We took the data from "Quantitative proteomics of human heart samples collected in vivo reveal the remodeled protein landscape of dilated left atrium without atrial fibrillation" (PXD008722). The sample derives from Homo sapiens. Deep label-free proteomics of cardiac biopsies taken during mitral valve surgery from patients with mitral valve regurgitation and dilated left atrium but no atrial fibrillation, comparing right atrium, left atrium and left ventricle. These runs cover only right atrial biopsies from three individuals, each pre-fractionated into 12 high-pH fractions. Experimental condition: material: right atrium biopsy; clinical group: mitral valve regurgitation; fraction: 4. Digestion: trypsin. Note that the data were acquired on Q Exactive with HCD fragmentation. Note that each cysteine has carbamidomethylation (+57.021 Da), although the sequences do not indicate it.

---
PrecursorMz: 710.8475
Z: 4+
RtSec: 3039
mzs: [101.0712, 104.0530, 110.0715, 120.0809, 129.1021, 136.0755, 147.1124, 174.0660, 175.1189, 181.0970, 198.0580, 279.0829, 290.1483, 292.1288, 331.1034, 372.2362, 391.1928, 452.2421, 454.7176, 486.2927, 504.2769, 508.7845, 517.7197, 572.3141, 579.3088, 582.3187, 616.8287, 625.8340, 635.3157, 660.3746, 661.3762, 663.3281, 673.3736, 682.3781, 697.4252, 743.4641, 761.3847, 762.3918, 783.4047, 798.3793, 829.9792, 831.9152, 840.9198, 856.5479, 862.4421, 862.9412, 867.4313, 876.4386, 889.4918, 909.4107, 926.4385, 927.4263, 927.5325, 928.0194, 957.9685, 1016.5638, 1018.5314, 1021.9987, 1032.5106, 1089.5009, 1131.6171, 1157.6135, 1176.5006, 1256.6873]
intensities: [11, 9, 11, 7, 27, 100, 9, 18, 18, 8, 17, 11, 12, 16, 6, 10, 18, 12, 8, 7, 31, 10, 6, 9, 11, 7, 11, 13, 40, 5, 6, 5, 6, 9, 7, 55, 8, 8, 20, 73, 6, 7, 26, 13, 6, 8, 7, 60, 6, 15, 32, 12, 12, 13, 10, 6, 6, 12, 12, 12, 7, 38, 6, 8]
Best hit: KRSEAPPHIFSISDN[Deamidated]AYQYMLTDR [98%]
PTMs: deamidation on N15; Formula: C125H190N34O40S; Cleavages seen: 17 of 23; Order not fixed by the main ion series: K1-S3, E4-A5, P6-H8, S13-D14
Marked peaks:
101.0712,immonium Q
104.0530,immonium M
110.0715,immonium H
120.0809,immonium F
136.0755,immonium Y
175.1189,y1
290.1483,y2
292.1288,int YQ
372.2362,b3
391.1928,y3
452.2421,b8 2+
454.7176,y7-H2O 2+
504.2769,y4
508.7845,b9 2+
572.3141,b5
582.3187,b10 2+
616.8287,b11-H2O 2+
625.8340,b11 2+
635.3157,y5
673.3736,b12-H2O 2+
682.3781,b12 2+
783.4047,b14 2+
798.3793,y6
831.9152,b15-H2O 2+
840.9198,b15 2+
867.4313,b16-H2O 2+
876.4386,b16 2+
909.4107,y7-NH3
926.4385,y7
957.9685,b17 2+
1016.5638,b9
1021.9987,b18 2+
1089.5009,y8